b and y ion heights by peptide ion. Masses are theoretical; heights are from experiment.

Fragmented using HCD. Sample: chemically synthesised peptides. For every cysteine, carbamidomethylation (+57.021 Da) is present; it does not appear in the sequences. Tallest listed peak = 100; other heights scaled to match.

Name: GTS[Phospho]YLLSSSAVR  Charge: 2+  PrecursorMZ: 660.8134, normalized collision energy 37
* 159.076: 5 b2
* 175.119: 17 y1
* 274.187: 3 y2
* 326.075: 5 b3
* 345.224: 2 y3
* 432.257: 4 y4
* 519.289: 17 y5
* 606.321: 77 y6
* 719.405: 100 y7
* 832.489: 45 y8
* 995.552: 10 y9

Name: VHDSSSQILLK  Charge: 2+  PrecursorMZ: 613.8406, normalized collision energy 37
* 147.113: 40 y1
* 237.135: 100 b2
* 260.197: 33 y2
* 352.162: 22 b3
* 371.162: 3 b7++
* 373.281: 27 y3
* 427.704: 2 b8++
* 439.194: 4 b4
* 486.365: 11 y4
* 526.226: 4 b5
* 564.306: 50 y10++
* 613.258: 4 b6
* 614.424: 1 y5
* 701.456: 4 y6
* 741.316: 37 b7
* 788.488: 5 y7
* 854.400: 28 b8
* 875.520: 22 y8
* 967.484: 8 b9
* 990.547: 47 y9
* 1127.605: 1 y10

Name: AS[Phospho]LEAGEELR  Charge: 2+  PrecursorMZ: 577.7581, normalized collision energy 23
* 175.119: 7 y1
* 239.043: 8 b2
* 288.203: 12 y2
* 352.127: 3 b3
* 402.198: 5 y7++
* 417.246: 11 y3
* 458.740: 5 y8++
* 481.169: 9 b4
* 546.288: 11 y4
* 552.207: 3 b5
* 603.310: 81 y5
* 674.347: 100 y6
* 803.389: 55 y7
* 916.473: 13 y8

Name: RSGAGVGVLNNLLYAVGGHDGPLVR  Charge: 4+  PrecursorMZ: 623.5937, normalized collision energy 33
* 175.119: 11 y1
* 264.648: 2 b6++
* 274.187: 2 y2
* 293.159: 7 b7++
* 328.690: 4 y6++
* 342.693: 8 b8++
* 372.199: 2 b4
* 397.219: 8 y7++
* 399.235: 4 b9++
* 425.730: 4 y8++
* 429.220: 24 b5
* 454.241: 20 y9++
* 456.257: 5 b10++
* 484.324: 3 y4
* 503.775: 26 y10++
* 513.278: 17 b11++
* 528.289: 19 b6
* 539.294: 39 y11++
* 541.346: 43 y5
* 569.820: 15 b12++
* 585.310: 100 b7
* 620.825: 53 y12++
* 656.373: 50 y6
* 677.367: 43 y13++
* 684.379: 94 b8
* 733.909: 11 y14++
* 743.412: 1 b15++
* 790.931: 8 y15++
* 793.432: 9 y7
* 797.463: 23 b9
* 847.952: 14 y16++
* 850.453: 13 y8
* 904.494: 6 y17++
* 907.474: 58 y9
* 911.506: 9 b10
* 982.539: 1 y19++
* 1006.543: 22 y10
* 1025.549: 14 b11
* 1077.580: 26 y11
* 1138.633: 3 b12
* 1240.643: 23 y12
* 1353.727: 7 y13

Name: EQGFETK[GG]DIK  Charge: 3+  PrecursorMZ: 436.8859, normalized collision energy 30
* 147.113: 57 y1
* 258.108: 8 b2
* 260.197: 100 y2
* 315.130: 3 b3
* 359.708: 6 y5++
* 375.224: 25 y3
* 462.198: 4 b4
* 497.764: 10 y7++
* 526.275: 4 y8++
* 591.241: 2 b5
* 617.362: 23 y4
* 718.409: 34 y5
* 847.452: 30 y6

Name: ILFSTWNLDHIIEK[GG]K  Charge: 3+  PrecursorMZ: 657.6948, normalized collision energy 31
* 147.113: 4 y1
* 227.175: 26 b2
* 374.244: 6 b3
* 389.251: 9 y2
* 441.264: 1 y6++
* 518.293: 5 y3
* 555.319: 2 y8++
* 562.324: 2 b5
* 612.341: 4 y9++
* 631.377: 17 y4
* 705.380: 14 y10++
* 744.461: 9 y5
* 755.904: 17 y11++
* 799.420: 38 y12++
* 872.954: 100 y13++
* 881.520: 5 y6
* 929.497: 18 y14++
* 975.530: 49 b8
* 996.547: 5 y7
* 1109.631: 4 y8
* 1223.674: 4 y9
* 1227.616: 2 b10

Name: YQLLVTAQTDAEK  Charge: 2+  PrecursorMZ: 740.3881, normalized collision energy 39
* 147.113: 12 y1
* 276.155: 5 y2
* 292.129: 100 b2
* 347.193: 14 y3
* 405.213: 28 b3
* 462.219: 11 y4
* 563.267: 19 y5
* 691.326: 7 y6
* 762.363: 11 y7
* 863.411: 19 y8
* 962.479: 11 y9
* 1075.563: 7 y10
* 1188.647: 5 y11

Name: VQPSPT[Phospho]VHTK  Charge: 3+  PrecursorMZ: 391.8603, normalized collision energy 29
* 147.113: 53 y1
* 228.134: 100 b2
* 248.160: 33 y2
* 381.681: 29 y6++
* 385.219: 59 y3
* 473.723: 16 y8++
* 484.288: 37 y4
* 762.355: 27 y6
* 849.387: 26 y7